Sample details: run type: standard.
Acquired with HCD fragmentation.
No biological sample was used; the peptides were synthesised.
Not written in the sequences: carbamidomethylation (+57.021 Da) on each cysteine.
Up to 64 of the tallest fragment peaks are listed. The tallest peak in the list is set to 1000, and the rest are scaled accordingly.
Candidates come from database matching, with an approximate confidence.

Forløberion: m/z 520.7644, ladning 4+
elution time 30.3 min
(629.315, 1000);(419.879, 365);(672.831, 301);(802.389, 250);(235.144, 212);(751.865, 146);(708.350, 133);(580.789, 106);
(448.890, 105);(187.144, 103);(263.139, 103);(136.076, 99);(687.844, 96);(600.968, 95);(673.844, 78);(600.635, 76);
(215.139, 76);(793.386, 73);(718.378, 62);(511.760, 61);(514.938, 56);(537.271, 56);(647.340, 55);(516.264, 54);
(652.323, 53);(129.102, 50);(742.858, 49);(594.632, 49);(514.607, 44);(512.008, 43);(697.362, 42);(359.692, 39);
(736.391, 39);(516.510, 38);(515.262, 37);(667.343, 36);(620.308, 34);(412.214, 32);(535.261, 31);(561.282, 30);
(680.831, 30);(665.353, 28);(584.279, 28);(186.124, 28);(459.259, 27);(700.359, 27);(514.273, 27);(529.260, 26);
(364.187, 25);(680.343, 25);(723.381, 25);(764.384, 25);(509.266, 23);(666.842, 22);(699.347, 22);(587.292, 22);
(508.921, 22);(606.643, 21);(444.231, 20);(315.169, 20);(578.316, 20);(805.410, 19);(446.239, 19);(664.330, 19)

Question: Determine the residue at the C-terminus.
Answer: That is arginine (R).

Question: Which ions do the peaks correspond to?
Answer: 444.23 y6^2 | 537.27 y7^2 | 580.79 y8^2 | 629.32 y9^2 | 419.88 y9^3 | 672.83 y10^2 | 448.89 y10^3 | 708.35 y11^2 | 751.87 y12^2 | 802.39 y13^2 | 535.26 y13^3 | 606.64 y15^3 | 263.14 b2 | 364.19 b3 | 578.32 b5 | 665.35 b6 | 736.39 b7 | 620.31 y9-H2O^2 | 699.35 y11-H2O^2 | 742.86 y12-H2O^2 | 793.39 y13-H2O^2 | 459.26 b4-H2O | 647.34 b6-H2O | 718.38 b7-H2O | 805.41 b8-H2O | 235.14 a2 | 516.26 prec-H2O^4 | 516.51 prec-NH3^4 | 187.14 TL-CO internal | 215.14 TL internal | 136.08 Y immonium

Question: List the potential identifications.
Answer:
1) YVTLTSASPSWQRYQHR (99%)